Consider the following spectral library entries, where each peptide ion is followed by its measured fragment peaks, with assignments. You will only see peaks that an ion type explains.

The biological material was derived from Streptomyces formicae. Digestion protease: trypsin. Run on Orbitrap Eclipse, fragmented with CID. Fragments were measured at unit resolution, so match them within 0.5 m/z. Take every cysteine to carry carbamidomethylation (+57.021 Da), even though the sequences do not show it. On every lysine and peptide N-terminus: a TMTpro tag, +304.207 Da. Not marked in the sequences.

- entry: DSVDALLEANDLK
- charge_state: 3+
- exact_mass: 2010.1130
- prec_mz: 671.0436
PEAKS
{451.29, 1000} y1
{452.33, 172} y1 iso1
{509.72, 259} b7²⁺
{564.40, 351} y2
{574.33, 502} b8²⁺
{609.77, 414} b9²⁺
{610.40, 200} y8²⁺
{679.45, 119} y3
{724.39, 491} b11²⁺
{776.44, 68} y4-NH3
{780.87, 400} b12²⁺
{792.38, 117} b5
{793.49, 185} y4
{794.49, 55} y4 iso1
{847.50, 82} y5-NH3
{864.49, 73} y5
{865.47, 49} y5 iso1
{905.50, 205} b6
{906.44, 67} b6 iso1
{993.50, 48} y6
{1018.58, 141} b7
{1019.50, 59} b7 iso1
{1147.60, 92} b8
Posterior probability: 0.99

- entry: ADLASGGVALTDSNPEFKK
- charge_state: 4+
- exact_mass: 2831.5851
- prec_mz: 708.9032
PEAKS
{451.25, 228} y1
{523.78, 594} b9²⁺
{580.35, 491} b10²⁺
{628.85, 1000} y5²⁺
{630.90, 320} b11²⁺
{675.34, 260} b4
{729.43, 139} y7²⁺
{786.92, 380} y8²⁺
{788.78, 123} b14²⁺
{837.48, 551} y9²⁺ or b15²⁺
{876.49, 133} b7
{893.87, 283} y10²⁺
{929.45, 223} y11²⁺
{975.48, 211} b8 or b17²⁺
{1046.59, 133} b9
{1159.70, 105} y4 or b10
Posterior probability: 0.99